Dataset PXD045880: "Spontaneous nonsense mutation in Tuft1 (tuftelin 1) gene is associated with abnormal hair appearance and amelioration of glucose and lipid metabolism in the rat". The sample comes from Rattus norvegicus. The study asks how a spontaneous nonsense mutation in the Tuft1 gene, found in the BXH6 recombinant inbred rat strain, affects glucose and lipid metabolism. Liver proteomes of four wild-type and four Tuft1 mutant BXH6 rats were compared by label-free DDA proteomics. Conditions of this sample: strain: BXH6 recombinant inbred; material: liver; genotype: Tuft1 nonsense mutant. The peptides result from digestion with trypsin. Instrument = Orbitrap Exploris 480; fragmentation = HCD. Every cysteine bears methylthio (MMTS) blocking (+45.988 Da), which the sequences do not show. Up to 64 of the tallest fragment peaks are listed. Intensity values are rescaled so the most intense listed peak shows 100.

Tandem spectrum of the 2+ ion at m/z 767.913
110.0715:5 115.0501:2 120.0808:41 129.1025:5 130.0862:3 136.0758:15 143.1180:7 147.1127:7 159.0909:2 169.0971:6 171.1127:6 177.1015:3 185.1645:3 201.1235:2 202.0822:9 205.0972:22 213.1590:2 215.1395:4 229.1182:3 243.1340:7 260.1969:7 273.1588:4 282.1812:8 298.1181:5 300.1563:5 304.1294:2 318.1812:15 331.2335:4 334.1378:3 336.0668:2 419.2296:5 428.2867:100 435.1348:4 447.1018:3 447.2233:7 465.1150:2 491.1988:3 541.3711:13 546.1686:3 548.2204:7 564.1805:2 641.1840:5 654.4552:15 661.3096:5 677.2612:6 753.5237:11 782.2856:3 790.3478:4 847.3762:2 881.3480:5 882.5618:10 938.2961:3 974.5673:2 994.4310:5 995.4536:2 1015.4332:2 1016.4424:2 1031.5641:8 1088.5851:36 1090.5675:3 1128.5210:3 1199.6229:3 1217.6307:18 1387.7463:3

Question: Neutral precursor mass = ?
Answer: The expression (m/z − 1.00728) × 2 evaluates to 1533.811 Da.

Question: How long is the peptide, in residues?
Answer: Peptide length = 14 residues.

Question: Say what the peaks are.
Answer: y1 +K = 147.1127; y2 +L = 260.1969; y3 +A = 331.2335; y4 +P = 428.2867; y5 +I = 541.3711; y6 +L = 654.4552; y7 +V = 753.5237; y8 +E = 882.5618; y9 +C = 1031.5641; y10 +G = 1088.5851; y11 +E = 1217.6307; b2 +FG = 205.0972; b3 +L = 318.1812; b4 +E = 447.2233; b7 +GCE = 782.2856; b8 +V = 881.3480; b9 +L = 994.4310; y1-H2O = 129.1025; y1-NH3 = 130.0862; y11-H2O = 1199.6229; a2 = 177.1015; a4 = 419.2296; int. GL-CO = 143.1180; int. PA = 169.0971; int. GL = 171.1127; int. VL-CO = 185.1645; int. EV-CO = 201.1235; int. VL = 213.1590; int. LE-CO = 215.1395; int. EV = 229.1182; int. LE = 243.1340; int. IPA = 282.1812; int. GLE = 300.1563; int. EGC = 336.0668; int. GCEV = 435.1348; int. CEVL = 491.1988; imm(F) = 120.0808

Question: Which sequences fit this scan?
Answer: FGLEGCEVLIPALK [90%]

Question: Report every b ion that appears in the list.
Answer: b2, b3, b4, b7, b8 and b9.

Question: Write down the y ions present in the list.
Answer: y1, y2, y3, y4, y5, y6, y7, y8, y9, y10 and y11.

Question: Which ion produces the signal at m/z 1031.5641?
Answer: Ion: y9. m/z: 1031.5641. Corresponds to the last 9 residues (CEVLIPALK), charge 1+.

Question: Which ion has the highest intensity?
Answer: m/z 428.2867 is y4: the last 4 residues (PALK), charge 1+.